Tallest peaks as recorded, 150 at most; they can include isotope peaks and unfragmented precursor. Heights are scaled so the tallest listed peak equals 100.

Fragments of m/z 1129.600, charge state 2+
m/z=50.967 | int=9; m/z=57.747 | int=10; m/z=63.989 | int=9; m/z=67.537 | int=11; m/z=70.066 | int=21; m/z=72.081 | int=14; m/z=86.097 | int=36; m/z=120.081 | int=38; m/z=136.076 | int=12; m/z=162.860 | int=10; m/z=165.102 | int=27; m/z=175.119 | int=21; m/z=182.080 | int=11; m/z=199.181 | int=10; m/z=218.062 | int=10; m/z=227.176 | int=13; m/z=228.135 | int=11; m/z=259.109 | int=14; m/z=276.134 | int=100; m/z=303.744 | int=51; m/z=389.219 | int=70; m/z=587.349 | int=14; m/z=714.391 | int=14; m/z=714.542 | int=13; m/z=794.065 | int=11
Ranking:
1. FQLLEM(ox)PQEQVIAQGLIER | toss-up
Observed mass: 2257.185 Da
Fragment annotation: Imm-P = 70.066, Imm-V = 72.081, Imm-L/I = 86.097, Imm-F = 120.081, y1 = 175.119, internal LL-CO = 199.181, internal LL = 227.176, internal QV = 228.135, b2-NH3 = 259.109, b2 = 276.134, b3 = 389.219, y5 = 587.349

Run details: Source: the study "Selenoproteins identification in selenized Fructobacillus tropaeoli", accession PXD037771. Organism: Fructobacillus tropaeoli. The sample: strain: CRL 2034; material: cell-free extract; medium: MRSf; time: 24 h growth; extract: size-exclusion chromatography selenium peak fraction, trypsin digest. The proteins underwent trypsin digestion. Spectra were recorded on Q Exactive HF using HCD fragmentation.